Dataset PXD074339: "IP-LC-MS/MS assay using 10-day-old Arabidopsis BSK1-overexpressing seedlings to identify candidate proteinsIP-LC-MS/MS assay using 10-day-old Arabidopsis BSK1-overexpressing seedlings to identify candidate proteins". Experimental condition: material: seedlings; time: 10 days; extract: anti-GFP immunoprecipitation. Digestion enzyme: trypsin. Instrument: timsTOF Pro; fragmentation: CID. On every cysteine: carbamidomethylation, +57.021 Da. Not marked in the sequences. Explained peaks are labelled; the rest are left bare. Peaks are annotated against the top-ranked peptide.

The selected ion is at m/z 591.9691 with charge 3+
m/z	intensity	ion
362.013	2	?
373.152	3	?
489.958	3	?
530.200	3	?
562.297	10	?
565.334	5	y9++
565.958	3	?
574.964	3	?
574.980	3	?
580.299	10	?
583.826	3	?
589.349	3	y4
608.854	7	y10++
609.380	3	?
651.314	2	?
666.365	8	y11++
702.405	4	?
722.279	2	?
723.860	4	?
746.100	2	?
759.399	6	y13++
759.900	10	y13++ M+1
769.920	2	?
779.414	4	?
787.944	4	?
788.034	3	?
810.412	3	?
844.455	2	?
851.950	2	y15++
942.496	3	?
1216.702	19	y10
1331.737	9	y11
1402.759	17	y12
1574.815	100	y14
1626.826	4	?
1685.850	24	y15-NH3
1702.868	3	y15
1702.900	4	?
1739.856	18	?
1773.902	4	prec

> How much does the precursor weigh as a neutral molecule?
1772.885 Da, which is the difference m/z − 1.00728 multiplied by 3.

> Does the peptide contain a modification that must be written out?
No modification to report.

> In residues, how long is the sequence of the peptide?
Peptide length = 16 residues.

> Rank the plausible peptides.
AQGDADSGVDRLWQKK (almost certain)

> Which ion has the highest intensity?
The peak at m/z 1574.815 comes from y14, that is, the last 14 residues (GDADSGVDRLWQKK), charge 1+.